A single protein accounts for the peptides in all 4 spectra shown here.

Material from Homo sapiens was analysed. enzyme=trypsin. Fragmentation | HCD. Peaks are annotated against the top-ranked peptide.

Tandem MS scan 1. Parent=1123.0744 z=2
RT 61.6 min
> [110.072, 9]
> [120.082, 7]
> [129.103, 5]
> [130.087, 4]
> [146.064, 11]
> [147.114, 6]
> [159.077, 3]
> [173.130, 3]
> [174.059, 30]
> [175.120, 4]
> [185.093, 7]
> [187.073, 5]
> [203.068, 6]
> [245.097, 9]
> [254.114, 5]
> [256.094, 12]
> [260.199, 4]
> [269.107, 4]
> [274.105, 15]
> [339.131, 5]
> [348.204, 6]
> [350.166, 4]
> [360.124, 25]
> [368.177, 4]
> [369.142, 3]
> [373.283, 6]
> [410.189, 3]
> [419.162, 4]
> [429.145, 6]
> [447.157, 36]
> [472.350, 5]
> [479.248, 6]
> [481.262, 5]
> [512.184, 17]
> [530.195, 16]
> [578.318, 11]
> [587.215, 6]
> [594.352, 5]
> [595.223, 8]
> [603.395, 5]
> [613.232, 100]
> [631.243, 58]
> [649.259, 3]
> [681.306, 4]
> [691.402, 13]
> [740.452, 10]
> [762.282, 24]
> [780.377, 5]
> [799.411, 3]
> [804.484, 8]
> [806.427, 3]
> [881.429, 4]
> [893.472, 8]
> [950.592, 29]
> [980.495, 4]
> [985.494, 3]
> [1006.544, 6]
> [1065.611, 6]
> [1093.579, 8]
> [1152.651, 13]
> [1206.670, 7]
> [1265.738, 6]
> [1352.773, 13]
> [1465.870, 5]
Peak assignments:
  147.114 y1
  260.199 y2
  373.283 y3
  472.350 y4
  603.395 y5
  740.452 y6
  950.592 y8
  1065.611 y9
  1152.651 y10
  1265.738 y11
  1352.773 y12
  174.059 b1
  245.097 b2
  360.124 b3
  447.157 b4
  649.259 b6
  129.103 y1-H2O
  130.087 y1-NH3
  429.145 b4-H2O
  530.195 b5-H2O
  631.243 b6-H2O
  762.282 b7-H2O
  146.064 a1
  419.162 a4
  159.077 int(AD-CO)
  187.073 int(AD)
  203.068 int(DS)
  256.094 int(ADS-H2O)
  269.107 int(HM)
  274.105 int(ADS)
  348.204 int(PIH)
  368.177 int(HMV)
  479.248 int(PIHM)
  481.262 int(IHMV)
  578.318 int(PIHMV)
  691.402 int(PIHMVL)
  110.072 immonium H
Best candidate: (ac)-MADSTTMLSISDPIHMVLIK 0.99

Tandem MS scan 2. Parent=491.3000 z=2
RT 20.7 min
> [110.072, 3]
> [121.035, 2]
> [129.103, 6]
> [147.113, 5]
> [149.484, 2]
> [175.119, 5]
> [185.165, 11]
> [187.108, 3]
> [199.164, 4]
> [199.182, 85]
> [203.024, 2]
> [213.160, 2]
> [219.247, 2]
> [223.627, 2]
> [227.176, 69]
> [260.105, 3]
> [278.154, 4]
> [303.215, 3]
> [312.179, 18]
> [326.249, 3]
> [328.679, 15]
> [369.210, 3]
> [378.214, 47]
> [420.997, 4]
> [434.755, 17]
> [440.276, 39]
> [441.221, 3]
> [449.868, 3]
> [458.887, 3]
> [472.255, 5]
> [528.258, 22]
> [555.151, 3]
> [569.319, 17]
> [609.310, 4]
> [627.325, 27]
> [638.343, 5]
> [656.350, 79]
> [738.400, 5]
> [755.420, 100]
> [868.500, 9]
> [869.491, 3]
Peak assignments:
  147.113 y1
  303.215 y2
  440.276 y3
  569.319 y4
  656.350 y5
  328.679 y5++
  755.420 y6
  378.214 y6++
  868.500 y7
  434.755 y7++
  227.176 b2
  326.249 b3
  129.103 y1-H2O
  638.343 y5-H2O
  738.400 y6-NH3
  369.210 y6-H2O++
  199.182 a2
  185.165 int(LV-CO)
  187.108 int(VS)
  213.160 int(LV)
  110.072 immonium H
Best candidate: LLVSEHRK 0.99

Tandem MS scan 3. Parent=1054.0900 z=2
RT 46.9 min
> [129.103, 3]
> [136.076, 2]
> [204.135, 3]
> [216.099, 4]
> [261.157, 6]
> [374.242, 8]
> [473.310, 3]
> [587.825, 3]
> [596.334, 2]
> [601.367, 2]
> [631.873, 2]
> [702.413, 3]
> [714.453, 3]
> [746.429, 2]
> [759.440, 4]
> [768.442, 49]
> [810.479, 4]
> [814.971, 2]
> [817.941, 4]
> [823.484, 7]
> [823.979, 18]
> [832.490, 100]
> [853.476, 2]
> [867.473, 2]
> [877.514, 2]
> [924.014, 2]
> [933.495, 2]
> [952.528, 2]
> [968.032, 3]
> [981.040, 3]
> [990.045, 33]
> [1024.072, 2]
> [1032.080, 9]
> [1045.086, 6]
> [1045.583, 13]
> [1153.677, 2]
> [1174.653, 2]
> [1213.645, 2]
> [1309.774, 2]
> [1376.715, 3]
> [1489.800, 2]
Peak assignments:
  204.135 y2
  261.157 y3
  374.242 y4
  473.310 y5
  601.367 y6
  714.453 y7
  877.514 y8
  1153.677 y10
  1309.774 y11
  832.490 y14++
  216.099 b2
  817.941 b13++
  867.473 b14++
  924.014 b15++
  952.528 b16++
  981.040 b17++
  129.103 y1-H2O
  823.484 y14-H2O++
  823.979 y14-NH3++
  1213.645 b10-NH3
  1376.715 b11-NH3
  1489.800 b12-NH3
  1045.086 parent-H2O++
  1045.583 parent-NH3++
  136.076 immonium Y
Best candidate: TNIDPTRRYLYLQVLGGK 0.99

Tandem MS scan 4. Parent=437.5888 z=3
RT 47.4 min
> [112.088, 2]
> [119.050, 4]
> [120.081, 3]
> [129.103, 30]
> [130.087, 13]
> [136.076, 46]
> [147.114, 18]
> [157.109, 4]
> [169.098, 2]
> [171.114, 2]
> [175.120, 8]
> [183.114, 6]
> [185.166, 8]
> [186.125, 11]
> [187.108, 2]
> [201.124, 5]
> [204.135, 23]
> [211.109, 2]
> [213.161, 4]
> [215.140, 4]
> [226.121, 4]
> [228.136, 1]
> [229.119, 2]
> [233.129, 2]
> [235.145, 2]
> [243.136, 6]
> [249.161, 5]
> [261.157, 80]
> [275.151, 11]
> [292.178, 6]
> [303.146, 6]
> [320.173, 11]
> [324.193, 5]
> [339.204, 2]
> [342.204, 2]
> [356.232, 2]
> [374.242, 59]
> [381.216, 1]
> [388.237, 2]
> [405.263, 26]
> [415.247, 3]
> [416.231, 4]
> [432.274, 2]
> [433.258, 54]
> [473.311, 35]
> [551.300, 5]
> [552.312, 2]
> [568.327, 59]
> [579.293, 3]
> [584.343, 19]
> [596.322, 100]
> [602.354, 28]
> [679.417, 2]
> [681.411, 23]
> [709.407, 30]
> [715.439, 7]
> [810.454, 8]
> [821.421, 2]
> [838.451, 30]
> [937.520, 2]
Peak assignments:
  147.114 y1
  204.135 y2
  261.157 y3
  374.242 y4
  473.311 y5
  602.354 y6
  715.439 y7
  320.173 b2
  433.258 b3
  596.322 b4
  709.407 b5
  838.451 b6
  937.520 b7
  129.103 y1-H2O
  130.087 y1-NH3
  186.125 y2-H2O
  187.108 y2-NH3
  356.232 y4-H2O
  303.146 b2-NH3
  415.247 b3-H2O
  416.231 b3-NH3
  579.293 b4-NH3
  821.421 b6-NH3
  292.178 a2
  405.263 a3
  568.327 a4
  681.411 a5
  810.454 a6
  171.114 int(LG)
  185.166 int(VL-CO)
  201.124 int(Q(deam)V-CO)
  213.161 int(VL)
  215.140 int(LQ(deam)-CO)
  228.136 int(LGG)
  229.119 int(Q(deam)V)
  243.136 int(LQ(deam))
  342.204 int(LQ(deam)V)
  112.088 immonium R-NH3
  136.076 immonium Y
Best candidate: RYLYLQ(deam)VLGGK 0.99

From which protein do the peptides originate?
Centrosomal protein of 76 kDa (CEP76, Q8TAP6).

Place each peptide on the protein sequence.
TNIDPTRRYLYLQVLGGK (99-116), RYLYLQVLGGK (106-116), MADSTTMLSISDPIHMVLIK (179-198), LLVSEHRK (534-541).

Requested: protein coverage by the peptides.
Coverage by residue: 46 of 659 (7%).